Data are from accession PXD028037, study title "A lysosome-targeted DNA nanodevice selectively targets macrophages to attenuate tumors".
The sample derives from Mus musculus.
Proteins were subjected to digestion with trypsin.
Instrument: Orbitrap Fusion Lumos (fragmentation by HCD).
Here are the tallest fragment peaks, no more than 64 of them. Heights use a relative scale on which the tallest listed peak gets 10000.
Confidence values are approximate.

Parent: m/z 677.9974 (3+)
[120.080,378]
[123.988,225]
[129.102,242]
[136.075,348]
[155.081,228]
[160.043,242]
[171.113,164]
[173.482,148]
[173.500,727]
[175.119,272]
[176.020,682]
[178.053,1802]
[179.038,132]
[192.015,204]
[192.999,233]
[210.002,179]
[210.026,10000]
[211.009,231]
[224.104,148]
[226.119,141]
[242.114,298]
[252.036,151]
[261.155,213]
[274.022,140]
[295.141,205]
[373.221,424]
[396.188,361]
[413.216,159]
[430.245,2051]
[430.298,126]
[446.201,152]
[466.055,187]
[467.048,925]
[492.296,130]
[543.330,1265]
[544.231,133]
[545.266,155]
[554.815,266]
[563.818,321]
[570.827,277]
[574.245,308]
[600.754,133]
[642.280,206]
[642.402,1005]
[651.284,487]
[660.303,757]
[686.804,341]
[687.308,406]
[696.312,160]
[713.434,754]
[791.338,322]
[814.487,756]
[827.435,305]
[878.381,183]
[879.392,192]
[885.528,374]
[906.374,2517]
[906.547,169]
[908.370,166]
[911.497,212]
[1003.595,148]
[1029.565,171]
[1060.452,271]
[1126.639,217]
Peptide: SRSDVDMDPGSATAVLGPTR
Match confidence: confident, 99%
Chemical formula: C82H138N26O32S
Calculated monoisotopic mass: 2030.9691 Da
Share of listed intensity explained: 42%
Bonds covered: 15 of 19
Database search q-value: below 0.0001
Interpreted peaks:
y(1) +R: 175.119
y(3) +PT: 373.221
y(4) +G: 430.245
y(5) +L: 543.330
y(6) +V: 642.402
y(7) +A: 713.434
y(8) +T: 814.487
y(9) +A: 885.528
y(11) +GS: 1029.565
y(12) +P: 1126.639
y(12)^2: 563.818
b(4): 446.201
b(5) +V: 545.266
b(6) +D: 660.303
b(7) +M: 791.338
b(8) +D: 906.374
b(10) +PG: 1060.452
b(11)^2 +S: 574.245
y(4)-NH3: 413.216
y(12)-H2O^2: 554.815
b(6)-H2O: 642.280
b(12)-H2O^2: 600.754
b(13)-H2O^2: 651.284
b(14)-H2O^2: 686.804
a(8): 878.381
int(PGS-H2O): 224.104
int(PGS): 242.114
b(14)-H2O^2 M+1: 687.308
a(8) M+1: 879.392